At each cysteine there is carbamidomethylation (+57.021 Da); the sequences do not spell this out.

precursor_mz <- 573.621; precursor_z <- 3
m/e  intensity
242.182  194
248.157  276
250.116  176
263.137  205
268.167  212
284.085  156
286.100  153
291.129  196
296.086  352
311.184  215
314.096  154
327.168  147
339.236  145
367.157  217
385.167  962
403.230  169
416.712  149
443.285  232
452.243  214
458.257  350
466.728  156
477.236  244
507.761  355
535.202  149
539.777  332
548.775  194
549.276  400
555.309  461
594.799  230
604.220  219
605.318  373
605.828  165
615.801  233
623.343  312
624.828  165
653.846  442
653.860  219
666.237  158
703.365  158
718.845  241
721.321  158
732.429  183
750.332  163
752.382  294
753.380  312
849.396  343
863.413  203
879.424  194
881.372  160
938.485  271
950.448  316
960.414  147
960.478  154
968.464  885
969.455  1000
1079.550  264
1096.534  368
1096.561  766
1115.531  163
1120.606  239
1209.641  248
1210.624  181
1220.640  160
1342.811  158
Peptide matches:
1. [-18.0106]-ESDVPLKSEEFEVTK - 70%
2. anything else - 30%
Measured neutral mass: 1717.841 Da
Peaks accounted for: 248.157 [y2] | 286.100 [a3] | 296.086 [b3-H2O] | 314.096 [b3] | 458.257 [y4-H2O] | 477.236 [int. FEVT] | 535.202 [int. EEFE] | 539.777 [y9-H2O^2] | 548.775 [y9^2] | 555.309 [int. PLKSE] | 605.318 [y10^2] | 623.343 [y5] | 653.846 [y11^2] | 752.382 [y6] | 863.413 [y7-H2O] | 950.448 [b9-NH3] | 968.464 [y8] | 1096.534 [b10] | 1096.561 [y9] | 1209.641 [y10]

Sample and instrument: This sample is of Mus musculus origin. Sample details: material: spleen macrophages; health: beta-thalassemia; genotype: Hbbth3/+ (heterozygous beta1/beta2 globin deletion). The sample was digested using trypsin. Tandem mass spectra were obtained on timsTOF Pro 2.